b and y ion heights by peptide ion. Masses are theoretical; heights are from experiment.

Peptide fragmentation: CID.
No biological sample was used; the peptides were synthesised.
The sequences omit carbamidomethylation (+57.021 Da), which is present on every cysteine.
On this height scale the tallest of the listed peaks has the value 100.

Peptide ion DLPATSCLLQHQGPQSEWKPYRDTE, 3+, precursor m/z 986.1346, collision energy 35
768.360: 15 y12^2+
780.352: 54 y6
796.871: 23 y13^2+
860.900: 15 y14^2+
908.447: 8 y7
929.429: 46 y15^2+
1050.001: 23 y17^2+
1094.526: 8 y8
1106.543: 15 y18^2+
1186.558: 15 y19^2+
1230.074: 46 y20^2+
1280.598: 46 y21^2+
1316.116: 23 y22^2+
1364.663: 100 b12

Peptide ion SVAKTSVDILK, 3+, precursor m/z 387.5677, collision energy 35
147.113: 1 y1
187.108: 21 b2
244.658: 1 y4^2+
260.197: 1 y2
337.198: 2 b7^2+
373.281: 3 y3
452.279: 3 y8^2+
487.287: 89 b5
488.308: 100 y4
537.332: 4 y10^2+
574.320: 1 b6
775.456: 3 y7

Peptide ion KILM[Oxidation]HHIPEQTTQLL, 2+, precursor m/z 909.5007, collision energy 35
355.270: 5 b3
373.245: 2 y3
445.257: 2 b7^2+
474.292: 4 y4
493.784: 4 b8^2+
502.306: 4 b4
558.305: 2 b9^2+
575.340: 8 y5
590.322: 3 y10^2+
622.334: 6 b10^2+
639.365: 6 b5
658.852: 3 y11^2+
672.858: 5 b11^2+
703.398: 5 y6
723.382: 14 b12^2+
732.369: 8 y12^2+
776.424: 15 b6
787.411: 48 b13^2+
788.911: 10 y13^2+
832.441: 2 y7
843.953: 100 b14^2+
845.453: 60 y14^2+
889.508: 85 b7
929.494: 60 y8
986.560: 2 b8
1042.578: 8 y9
1115.603: 6 b9
1179.637: 7 y10
1243.662: 8 b10
1316.696: 4 y11
1344.709: 3 b11
1445.757: 7 b12
1576.815: 1 y13
1689.899: 1 y14

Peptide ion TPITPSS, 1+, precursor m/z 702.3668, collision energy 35
290.135: 22 y3
312.192: 9 b3
391.182: 20 y4
413.239: 100 b4
504.266: 2 y5
510.292: 3 b5
597.324: 8 b6
601.319: 4 y6

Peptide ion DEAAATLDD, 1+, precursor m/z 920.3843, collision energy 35
316.114: 6 b3
387.151: 6 b4
458.188: 22 b5
463.203: 12 y4
534.241: 20 y5
559.236: 58 b6
605.278: 20 y6
672.320: 100 b7
676.315: 24 y7
787.347: 92 b8
805.357: 8 y8

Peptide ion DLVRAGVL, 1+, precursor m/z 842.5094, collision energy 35
328.187: 1 b3
484.288: 10 b4
515.330: 3 y5
555.325: 3 b5
612.346: 2 b6
614.398: 10 y6
711.415: 12 b7
727.482: 100 y7